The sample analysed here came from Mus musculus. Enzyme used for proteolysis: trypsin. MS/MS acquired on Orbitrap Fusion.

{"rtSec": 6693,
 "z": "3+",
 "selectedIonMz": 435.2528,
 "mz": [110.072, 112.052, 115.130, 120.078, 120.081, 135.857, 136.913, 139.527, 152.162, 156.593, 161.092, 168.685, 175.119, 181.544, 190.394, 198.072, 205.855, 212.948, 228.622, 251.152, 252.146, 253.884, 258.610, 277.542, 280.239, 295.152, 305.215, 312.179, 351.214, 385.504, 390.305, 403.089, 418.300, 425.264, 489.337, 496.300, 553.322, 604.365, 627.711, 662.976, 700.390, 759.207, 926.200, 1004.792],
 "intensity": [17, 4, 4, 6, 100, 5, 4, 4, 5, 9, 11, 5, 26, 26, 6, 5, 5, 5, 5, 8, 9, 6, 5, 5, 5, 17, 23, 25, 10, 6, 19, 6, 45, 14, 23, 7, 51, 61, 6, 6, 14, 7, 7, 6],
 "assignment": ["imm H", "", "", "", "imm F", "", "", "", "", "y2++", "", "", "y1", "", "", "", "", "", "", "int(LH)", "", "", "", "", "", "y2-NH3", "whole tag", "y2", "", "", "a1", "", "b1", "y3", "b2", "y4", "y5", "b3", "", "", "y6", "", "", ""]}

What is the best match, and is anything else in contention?
(tmtpro)-LADFGALHR
Posterior probability: 0.99

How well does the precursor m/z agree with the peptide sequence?
The m/z calculates to 435.2529, so the error is -0.3 ppm.